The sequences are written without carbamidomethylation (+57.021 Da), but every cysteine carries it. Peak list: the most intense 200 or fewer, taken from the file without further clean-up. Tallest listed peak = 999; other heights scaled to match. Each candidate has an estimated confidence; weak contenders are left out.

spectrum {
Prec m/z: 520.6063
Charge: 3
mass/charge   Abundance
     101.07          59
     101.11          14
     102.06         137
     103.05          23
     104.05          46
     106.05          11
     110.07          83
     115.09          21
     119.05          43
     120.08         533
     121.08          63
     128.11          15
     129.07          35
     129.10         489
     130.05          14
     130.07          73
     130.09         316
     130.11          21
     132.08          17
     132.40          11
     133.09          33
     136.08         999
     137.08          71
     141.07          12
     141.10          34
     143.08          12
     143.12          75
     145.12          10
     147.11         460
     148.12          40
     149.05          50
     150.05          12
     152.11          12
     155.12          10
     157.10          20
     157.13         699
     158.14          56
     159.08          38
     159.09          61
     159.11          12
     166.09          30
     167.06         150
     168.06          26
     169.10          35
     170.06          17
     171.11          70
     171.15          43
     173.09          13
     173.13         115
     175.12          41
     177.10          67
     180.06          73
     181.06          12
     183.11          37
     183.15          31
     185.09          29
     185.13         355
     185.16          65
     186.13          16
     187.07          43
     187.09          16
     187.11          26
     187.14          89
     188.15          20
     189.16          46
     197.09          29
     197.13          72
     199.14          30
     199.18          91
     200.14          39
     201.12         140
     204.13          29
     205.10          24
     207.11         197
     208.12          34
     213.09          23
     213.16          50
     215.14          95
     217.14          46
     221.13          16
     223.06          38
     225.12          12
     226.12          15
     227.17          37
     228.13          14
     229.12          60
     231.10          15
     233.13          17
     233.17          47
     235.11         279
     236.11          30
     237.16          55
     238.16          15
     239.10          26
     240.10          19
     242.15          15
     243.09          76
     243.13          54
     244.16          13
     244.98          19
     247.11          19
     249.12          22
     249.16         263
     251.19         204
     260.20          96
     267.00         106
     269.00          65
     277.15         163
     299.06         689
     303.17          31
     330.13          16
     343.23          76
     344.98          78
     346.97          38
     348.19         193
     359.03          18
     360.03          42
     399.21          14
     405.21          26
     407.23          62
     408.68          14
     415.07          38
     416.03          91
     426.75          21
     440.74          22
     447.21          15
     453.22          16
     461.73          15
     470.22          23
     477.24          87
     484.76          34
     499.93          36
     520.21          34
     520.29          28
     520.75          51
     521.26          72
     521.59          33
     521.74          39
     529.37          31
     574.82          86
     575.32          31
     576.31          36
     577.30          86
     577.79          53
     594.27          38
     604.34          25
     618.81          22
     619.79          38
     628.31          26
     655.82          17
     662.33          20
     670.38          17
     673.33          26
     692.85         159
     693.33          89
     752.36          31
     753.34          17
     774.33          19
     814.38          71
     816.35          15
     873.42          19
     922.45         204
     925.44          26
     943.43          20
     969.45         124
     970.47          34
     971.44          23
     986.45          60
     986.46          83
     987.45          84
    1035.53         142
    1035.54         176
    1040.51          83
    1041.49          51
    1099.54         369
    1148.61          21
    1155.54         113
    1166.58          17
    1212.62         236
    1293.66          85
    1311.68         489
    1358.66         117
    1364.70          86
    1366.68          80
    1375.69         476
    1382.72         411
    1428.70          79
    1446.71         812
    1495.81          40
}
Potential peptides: {"IAYLLGLNSADM(ox)LK, carrying a sodium ion in place of a proton (+21.982 Da) at an undetermined site": 0.90}
Neutral mass: 1558.797 Da
Fragment ions: 101.11 immonium K, 104.05 immonium M, 129.10 y1-H2O, 130.09 y1-NH3, 136.08 immonium Y, 137.08 immonium Y M+1, 147.11 y1, 148.12 y1 M+1, 157.13 a2, 158.14 a2 M+1, 185.13 b2, 186.13 b2 M+1, 260.20 y2, 343.23 y3-CH4SO, 348.19 b3, 407.23 y3, 408.68 y7²⁺, 752.36 y7-CH4SO, 816.35 y7, 922.45 y9-CH4SO, 986.46 y9, 1035.54 y10-CH4SO, 1099.54 y10, 1212.62 y11, 1311.68 y12-CH4SO, 1358.66 y12-NH3, 1375.69 y12, 1382.72 y13-CH4SO, 1428.70 y13-H2O, 1446.71 y13

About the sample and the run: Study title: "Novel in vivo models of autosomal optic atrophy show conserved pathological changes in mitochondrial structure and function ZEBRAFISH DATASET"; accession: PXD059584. Organism of origin: Danio rerio. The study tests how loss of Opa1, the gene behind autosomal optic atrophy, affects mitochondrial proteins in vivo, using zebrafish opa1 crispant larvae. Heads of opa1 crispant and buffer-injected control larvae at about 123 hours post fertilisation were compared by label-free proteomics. Recorded for this sample: material: larval heads. Proteolytic enzyme: trypsin. The measurements were made on Q Exactive. Fragments with a clear isotope pattern were recalculated as singly charged ions.